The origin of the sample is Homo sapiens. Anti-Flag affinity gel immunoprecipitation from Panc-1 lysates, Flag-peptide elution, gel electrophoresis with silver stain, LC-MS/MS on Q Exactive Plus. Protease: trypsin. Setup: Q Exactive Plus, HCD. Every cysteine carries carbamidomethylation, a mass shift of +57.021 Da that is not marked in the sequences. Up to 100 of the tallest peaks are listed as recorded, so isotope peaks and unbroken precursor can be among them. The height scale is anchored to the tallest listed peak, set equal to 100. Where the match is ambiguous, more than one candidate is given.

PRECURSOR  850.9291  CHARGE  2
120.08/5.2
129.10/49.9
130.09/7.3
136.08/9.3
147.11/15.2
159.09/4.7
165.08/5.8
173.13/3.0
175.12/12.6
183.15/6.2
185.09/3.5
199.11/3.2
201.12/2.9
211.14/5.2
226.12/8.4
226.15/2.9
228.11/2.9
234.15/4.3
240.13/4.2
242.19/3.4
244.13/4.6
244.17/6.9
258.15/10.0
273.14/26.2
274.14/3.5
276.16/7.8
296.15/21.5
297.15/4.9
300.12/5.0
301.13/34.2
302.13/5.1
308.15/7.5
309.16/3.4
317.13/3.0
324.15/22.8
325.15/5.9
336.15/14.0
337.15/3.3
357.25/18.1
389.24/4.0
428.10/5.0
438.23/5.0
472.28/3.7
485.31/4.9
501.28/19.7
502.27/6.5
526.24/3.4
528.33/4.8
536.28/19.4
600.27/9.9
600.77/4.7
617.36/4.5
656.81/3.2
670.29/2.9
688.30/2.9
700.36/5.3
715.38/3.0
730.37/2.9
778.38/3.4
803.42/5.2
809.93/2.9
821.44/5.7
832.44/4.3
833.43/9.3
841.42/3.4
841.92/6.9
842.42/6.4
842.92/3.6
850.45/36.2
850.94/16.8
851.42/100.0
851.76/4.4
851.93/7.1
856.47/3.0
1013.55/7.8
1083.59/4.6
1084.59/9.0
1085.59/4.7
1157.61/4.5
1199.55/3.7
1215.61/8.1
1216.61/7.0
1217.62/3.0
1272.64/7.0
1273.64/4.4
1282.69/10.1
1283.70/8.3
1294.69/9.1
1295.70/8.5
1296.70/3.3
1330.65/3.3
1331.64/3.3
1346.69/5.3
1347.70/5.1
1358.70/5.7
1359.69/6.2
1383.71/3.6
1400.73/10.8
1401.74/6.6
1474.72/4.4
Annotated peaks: y1 (147.11), y2 (276.16), y3 (389.24), y5 (617.36), y7 (803.42), y9 (1013.55), y11 (1157.61), y12 (1272.64), y13 (1400.73), b2 (301.13), b6 (688.30), b11^2 (600.27), b12^2 (656.81), y1-18 (129.10), y1-17 (130.09), y2-18 (258.15), y13-17 (1383.71), b4-18 (526.24), b6-18 (670.29), a2 (273.14), prec-18^2 (841.92), immonium Y (136.08), a2+i (274.14), b2+i (302.13), b11^2+i (600.77), prec-18^2+i (842.42), prec-18^2+2i (842.92), y12+i (1273.64), y13+i (1401.74)
Rank 1: HYKDGSPIADDLLEK
Probability correct: 0.99
Next best: none
Calculated monoisotopic mass: 1699.8417 Da
Precursor error: +1.1 ppm
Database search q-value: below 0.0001
Protein match: Neurolysin, mitochondrial (NLN, Q9BYT8)
Organism: Homo sapiens